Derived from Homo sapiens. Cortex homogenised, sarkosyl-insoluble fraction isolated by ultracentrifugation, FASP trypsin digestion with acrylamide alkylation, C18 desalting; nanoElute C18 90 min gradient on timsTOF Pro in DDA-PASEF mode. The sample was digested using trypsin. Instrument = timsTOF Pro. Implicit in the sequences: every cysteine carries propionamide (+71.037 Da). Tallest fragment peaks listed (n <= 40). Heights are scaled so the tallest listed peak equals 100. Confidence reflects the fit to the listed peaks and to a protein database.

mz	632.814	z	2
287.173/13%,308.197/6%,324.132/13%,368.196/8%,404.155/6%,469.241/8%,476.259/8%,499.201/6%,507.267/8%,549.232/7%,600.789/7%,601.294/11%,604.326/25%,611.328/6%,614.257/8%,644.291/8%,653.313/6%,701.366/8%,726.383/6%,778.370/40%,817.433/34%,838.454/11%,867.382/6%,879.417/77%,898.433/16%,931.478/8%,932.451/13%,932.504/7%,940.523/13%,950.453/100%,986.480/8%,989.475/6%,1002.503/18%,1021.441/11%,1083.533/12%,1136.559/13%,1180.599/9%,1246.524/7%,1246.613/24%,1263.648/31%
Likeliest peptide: AGSVATCQAVMR (0.99)
Modifications: only the fixed ones
Matched intensity: 46%
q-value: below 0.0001
Source protein: Pre-mRNA-processing factor 6 (PRPF6, O94906)
Organism: Homo sapiens
Observed mass: 1263.613 Da
Fragment annotation:
  476.259 y4
  604.326 y5
  778.370 y6
  879.417 y7
  950.453 y8
  1136.559 y10
  932.451 y8-H2O
  368.196 b5-H2O
  469.241 b6-H2O